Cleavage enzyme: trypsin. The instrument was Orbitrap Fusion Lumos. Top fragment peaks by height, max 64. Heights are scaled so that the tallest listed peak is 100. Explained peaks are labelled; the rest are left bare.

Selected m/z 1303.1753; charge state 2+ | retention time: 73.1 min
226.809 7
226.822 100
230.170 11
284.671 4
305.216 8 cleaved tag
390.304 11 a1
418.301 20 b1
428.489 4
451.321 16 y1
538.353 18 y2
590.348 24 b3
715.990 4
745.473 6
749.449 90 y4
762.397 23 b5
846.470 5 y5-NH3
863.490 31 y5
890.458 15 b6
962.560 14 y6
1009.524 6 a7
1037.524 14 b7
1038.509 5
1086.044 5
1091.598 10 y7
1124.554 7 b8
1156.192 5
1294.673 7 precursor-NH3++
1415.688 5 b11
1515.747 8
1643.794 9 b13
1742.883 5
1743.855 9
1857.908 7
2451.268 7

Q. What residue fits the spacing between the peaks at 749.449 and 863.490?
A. The spacing of 114.041 matches asparagine (N), whose residue mass is 114.043.

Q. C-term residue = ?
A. That is lysine (K).

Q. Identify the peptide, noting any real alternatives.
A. [TMTpro]-IGDGDQFSSGFVEVNPNSK[TMTpro]
Posterior probability: 99%

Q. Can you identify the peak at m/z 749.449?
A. Assignment for m/z 749.449: y4, i.e. the last 4 residues (PNSK), charge 1+.